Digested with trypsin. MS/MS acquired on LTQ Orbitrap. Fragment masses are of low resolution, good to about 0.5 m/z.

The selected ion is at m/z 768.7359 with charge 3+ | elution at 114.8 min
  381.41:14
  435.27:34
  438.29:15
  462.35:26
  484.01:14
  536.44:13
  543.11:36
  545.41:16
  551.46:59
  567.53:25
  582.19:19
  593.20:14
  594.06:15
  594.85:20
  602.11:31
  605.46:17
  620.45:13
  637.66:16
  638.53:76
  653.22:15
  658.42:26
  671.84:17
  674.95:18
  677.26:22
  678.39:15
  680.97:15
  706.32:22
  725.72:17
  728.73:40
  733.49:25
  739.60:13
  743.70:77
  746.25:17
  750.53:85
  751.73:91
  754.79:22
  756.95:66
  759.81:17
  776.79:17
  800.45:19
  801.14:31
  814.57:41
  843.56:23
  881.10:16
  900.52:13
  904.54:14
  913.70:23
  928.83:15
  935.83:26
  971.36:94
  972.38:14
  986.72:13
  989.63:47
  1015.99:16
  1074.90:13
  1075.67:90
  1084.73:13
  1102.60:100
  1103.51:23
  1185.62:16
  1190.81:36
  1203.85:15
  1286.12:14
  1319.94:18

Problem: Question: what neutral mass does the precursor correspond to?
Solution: 2303.186 Da, which is the difference m/z − 1.00728 multiplied by 3.

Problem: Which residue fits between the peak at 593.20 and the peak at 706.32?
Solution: A gap of 113.12 fits leucine or isoleucine (L/I), residue mass 113.08.

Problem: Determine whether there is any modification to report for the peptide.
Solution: Yes: carbamidomethylation on C18.

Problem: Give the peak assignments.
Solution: 435.27 is y3 +C[+57.0215]QK, 677.26 is y5 +EL, 438.29 is y7^2+ +VV, 602.11 is y10^2+ +TPE, 658.42 is y11^2+ +L, 743.70 is y13^2+ +GL, 913.70 is y16^2+ +NLL, 593.20 is b5, 706.32 is b6 +L, 989.63 is b9 +LGL, 1102.60 is b10 +L, 1203.85 is b11 +T, 814.57 is b15^2+, 935.83 is b17^2+ +EL, 543.11 is b10-18^2+, 551.46 is y9^2+ or b10^2+, 1185.62 is b11-18 or y10-17, 1103.51 is b10 isotope

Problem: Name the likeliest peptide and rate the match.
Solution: EMAFNLLGLLTPEVVELC[+57.0215]QK
Assignment confidence: confident

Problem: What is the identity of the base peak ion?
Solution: The peak at m/z 1102.60 is the ion b10, which here means the first 10 residues (EMAFNLLGLL), charge 1+.

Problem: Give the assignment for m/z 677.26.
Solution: m/z 677.26 corresponds to y5, i.e. the last 5 residues (ELCQK), charge 1+.